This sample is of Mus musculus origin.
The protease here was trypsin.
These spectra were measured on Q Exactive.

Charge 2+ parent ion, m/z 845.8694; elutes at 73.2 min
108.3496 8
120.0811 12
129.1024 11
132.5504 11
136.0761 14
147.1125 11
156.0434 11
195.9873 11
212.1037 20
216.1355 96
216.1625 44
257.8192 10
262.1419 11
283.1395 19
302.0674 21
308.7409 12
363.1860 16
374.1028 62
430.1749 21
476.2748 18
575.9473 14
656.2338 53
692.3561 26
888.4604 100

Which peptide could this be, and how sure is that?
[Gln->pyro-Glu]-QDM[Oxidation]PNAM[Oxidation]PVSELTDK - confident

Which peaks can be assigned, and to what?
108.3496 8 none
120.0811 12 none
129.1024 11 y1-H2O
132.5504 11 none
136.0761 14 none
147.1125 11 y1
156.0434 11 none
195.9873 11 none
212.1037 20 internal PN
216.1355 96 none
216.1625 44 none
257.8192 10 none
262.1419 11 y2
283.1395 19 internal PNA
302.0674 21 none
308.7409 12 none
363.1860 16 y3
374.1028 62 b3
430.1749 21 internal M[Oxidation]PNA
476.2748 18 y4
575.9473 14 none
656.2338 53 b6
692.3561 26 y6
888.4604 100 y8